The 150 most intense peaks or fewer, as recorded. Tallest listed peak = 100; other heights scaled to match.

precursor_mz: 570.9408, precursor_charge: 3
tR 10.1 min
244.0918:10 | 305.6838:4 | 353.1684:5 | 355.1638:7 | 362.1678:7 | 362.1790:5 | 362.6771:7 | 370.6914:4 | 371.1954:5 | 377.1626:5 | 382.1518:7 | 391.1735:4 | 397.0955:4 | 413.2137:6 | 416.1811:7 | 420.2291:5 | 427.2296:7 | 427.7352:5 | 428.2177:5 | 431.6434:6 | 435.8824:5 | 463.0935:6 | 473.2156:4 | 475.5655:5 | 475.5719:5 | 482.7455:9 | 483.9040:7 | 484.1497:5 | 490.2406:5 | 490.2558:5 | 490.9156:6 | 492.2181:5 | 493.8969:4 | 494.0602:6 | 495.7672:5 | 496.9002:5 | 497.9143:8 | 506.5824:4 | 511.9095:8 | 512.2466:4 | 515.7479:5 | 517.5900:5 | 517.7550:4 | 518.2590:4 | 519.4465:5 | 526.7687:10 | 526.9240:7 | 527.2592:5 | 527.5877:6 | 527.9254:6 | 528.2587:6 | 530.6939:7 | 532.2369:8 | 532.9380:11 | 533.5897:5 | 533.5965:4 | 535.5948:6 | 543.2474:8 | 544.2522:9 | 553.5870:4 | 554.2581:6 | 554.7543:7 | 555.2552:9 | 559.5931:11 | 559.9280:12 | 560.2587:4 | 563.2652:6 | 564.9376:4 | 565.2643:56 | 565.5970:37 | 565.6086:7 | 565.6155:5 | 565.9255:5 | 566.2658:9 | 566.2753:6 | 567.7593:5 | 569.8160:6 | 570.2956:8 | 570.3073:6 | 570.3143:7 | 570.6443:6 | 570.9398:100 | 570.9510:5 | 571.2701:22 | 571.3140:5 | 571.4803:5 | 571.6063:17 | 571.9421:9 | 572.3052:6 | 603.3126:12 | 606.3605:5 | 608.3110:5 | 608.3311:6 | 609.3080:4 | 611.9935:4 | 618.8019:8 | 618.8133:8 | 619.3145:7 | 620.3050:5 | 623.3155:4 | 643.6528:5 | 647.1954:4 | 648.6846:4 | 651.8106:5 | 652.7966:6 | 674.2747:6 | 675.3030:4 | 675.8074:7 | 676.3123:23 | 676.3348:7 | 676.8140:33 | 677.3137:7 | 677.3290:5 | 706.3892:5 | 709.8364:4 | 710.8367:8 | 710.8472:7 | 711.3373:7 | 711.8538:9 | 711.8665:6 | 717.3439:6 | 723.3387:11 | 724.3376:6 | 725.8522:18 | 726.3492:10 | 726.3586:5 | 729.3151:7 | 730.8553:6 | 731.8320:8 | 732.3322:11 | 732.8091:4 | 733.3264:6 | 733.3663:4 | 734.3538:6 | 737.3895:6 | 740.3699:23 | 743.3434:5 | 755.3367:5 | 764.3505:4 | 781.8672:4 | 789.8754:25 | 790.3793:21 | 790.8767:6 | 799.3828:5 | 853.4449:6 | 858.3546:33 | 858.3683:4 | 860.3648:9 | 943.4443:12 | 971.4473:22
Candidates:
- (+42.01)-AASRDADEIHKDVQN [secure, 99%]
PTMs: acetylation on the N-terminus
Formula: C69H111N23O28
Theoretical neutral mass: 1709.7969 Da
Bonds covered: 11 of 14
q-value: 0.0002
Matched peaks:
  603.3126 y5
  740.3699 y6
  370.6914 y6(2+)
  853.4449 y7
  427.2296 y7(2+)
  799.3828 y14(2+)
  428.2177 b4
  543.2474 b5
  729.3151 b7
  858.3546 b8
  971.4473 b9
  554.7543 b10(2+)
  618.8019 b11(2+)
  676.3123 b12(2+)
  725.8522 b13(2+)
  789.8754 b14(2+)
  244.0918 y2-NH3
  723.3387 y6-NH3
  362.1790 y6-NH3(2+)
  482.7455 y8-H2O(2+)
  755.3367 y13-NH3(2+)
  717.3439 b13-NH3(2+)
  943.4443 a9
  564.9376 parent-H2O(3+)
  565.2643 parent-NH3(3+)
  570.9398 parent(3+)
  427.7352 y7(2+) 13C
  555.2552 b10(2+) 13C
  565.5970 parent-NH3(3+) 13C
  571.2701 parent(3+) 13C
  571.6063 parent(3+) 13C2
  571.9421 parent(3+) 13C3
  676.8140 b12(2+) 13C
  677.3137 b12(2+) 13C2
  724.3376 y6-NH3 13C
  726.3492 b13(2+) 13C
  726.3586 b13(2+) 13C
  790.3793 b14(2+) 13C
  790.8767 b14(2+) 13C2

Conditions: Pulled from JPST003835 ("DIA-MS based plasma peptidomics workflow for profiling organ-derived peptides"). Material from Mus musculus was analysed. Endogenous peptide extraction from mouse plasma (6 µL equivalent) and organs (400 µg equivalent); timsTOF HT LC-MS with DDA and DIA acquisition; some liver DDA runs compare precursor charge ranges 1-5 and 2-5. The peptides went into the measurement without being digested by a protease. These spectra were measured on timsTOF HT.